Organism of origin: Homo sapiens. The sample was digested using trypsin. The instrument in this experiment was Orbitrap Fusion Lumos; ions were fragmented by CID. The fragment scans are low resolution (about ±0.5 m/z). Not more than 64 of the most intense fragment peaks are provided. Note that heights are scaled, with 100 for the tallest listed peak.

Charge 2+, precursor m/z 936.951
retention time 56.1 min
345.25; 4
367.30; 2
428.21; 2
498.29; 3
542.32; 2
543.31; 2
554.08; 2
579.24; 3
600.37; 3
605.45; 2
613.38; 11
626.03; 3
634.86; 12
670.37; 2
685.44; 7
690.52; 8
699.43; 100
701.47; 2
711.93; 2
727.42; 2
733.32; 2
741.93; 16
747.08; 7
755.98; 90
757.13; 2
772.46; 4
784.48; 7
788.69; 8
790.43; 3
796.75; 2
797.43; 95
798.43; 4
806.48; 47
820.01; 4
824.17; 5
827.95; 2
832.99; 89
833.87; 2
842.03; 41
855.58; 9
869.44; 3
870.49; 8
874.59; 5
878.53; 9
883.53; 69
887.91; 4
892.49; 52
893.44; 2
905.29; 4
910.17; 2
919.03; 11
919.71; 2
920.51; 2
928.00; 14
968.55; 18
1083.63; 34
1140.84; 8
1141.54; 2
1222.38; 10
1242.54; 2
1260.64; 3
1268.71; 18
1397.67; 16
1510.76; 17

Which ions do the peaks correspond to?
mz,ion
699.43,a5 or b11²⁺
755.98,b12²⁺
892.49,b15²⁺
806.48,b13²⁺
842.03,b14²⁺
1083.63,b8
968.55,b7
1268.71,b10
1510.76,b12
1397.67,b11
928.00,p-H2O²⁺
634.86,b10²⁺
613.38,b3
855.58,b6
772.46,y8-H2O
345.25,y4-H2O
790.43,y8
498.29,b2
1260.64,y13
542.32,b8²⁺
367.30,b1
733.32,y7
605.45,y6
670.37,b4
727.42,b5

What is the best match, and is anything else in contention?
1) (+229.16)-HMDGGQIDGQEITATA (prob. 99%)